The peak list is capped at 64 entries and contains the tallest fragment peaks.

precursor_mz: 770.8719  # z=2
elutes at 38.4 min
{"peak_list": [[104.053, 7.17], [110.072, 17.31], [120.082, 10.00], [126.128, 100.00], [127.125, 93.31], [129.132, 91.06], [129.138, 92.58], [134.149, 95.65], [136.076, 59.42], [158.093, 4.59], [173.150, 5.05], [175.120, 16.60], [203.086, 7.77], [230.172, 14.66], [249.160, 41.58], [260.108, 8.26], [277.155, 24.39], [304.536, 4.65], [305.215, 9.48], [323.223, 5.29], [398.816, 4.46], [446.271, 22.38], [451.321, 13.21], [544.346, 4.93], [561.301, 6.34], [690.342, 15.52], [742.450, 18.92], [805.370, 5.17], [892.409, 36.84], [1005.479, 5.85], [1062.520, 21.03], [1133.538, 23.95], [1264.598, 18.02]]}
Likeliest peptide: YLMAGISDEDSLAR 0.99
Mods: none; Mass error: +3.5 ppm; Cleavages seen: 10 of 13; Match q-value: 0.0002
Identified fragments:
- Imm-Y, 136.076
- a2, 249.160
- y8, 892.409
- b2, 277.155
- y11, 1133.538
- y4, 446.271
- y10, 1062.520
- y12, 1264.598
- y1, 175.120
- y6, 690.342
- int. MAG, 260.108
- Imm-M, 104.053
- y5, 561.301
- y9, 1005.479
- y7, 805.370
- y1-NH3, 158.093

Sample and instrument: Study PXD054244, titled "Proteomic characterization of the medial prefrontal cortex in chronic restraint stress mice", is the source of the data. Sample source (organism): Mus musculus. Conditions of this sample: material: medial prefrontal cortex. Enzymatic digestion was performed using trypsin. Spectra were acquired on Orbitrap Fusion Lumos.